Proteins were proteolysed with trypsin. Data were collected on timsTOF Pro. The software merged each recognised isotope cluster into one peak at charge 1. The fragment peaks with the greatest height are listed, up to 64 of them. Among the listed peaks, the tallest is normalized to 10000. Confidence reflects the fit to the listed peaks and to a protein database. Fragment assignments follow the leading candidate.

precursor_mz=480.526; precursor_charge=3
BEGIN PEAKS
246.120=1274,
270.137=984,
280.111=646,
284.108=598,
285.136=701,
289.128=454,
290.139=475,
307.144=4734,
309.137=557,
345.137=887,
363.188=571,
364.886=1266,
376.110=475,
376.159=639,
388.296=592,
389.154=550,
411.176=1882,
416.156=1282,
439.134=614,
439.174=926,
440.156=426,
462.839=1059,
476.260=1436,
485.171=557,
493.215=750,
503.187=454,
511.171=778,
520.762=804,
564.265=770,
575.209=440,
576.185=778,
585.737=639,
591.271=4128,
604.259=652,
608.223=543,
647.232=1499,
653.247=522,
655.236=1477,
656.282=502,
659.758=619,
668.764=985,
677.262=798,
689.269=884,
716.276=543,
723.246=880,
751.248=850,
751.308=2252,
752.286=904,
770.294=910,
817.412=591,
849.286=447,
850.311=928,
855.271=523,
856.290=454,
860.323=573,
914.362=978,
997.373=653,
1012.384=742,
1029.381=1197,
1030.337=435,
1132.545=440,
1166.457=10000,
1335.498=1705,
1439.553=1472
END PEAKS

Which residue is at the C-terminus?
Residue: lysine (K).

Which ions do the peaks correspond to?
307.144 is y2; 591.271 is y4; 751.308 is y5; 376.159 is y5++; 914.362 is y6; 1029.381 is y7; 1166.457 is y8; 411.176 is b3; 689.269 is b5; 345.137 is b5++; 849.286 is b6; 647.232 is b9++; 1012.384 is y7-NH3; 575.209 is y8-NH3++; 1335.498 is y9-NH3; 416.156 is b6-H2O++; 246.120 is a2; 285.136 is int. FH; 439.174 is int. WHD; 576.185 is int. HDYC(cam)

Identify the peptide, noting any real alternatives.
1. SWHDYC(cam)FHC(cam)K (high)

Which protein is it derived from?
Isoform 1 of Four and a half LIM domains protein 1 (FHL1, Q13642-1), residues 244 to 253 (not unique: other genes encoding it, 2).

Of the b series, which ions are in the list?
b3, b5, b6 and b9.

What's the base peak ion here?
It is y8 at m/z 1166.457: the last 8 residues (HDYCFHCK), charge 1+.

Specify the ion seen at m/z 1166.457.
Peak at m/z 1166.457, assigned y8: the last 8 residues (HDYCFHCK), charge 1+.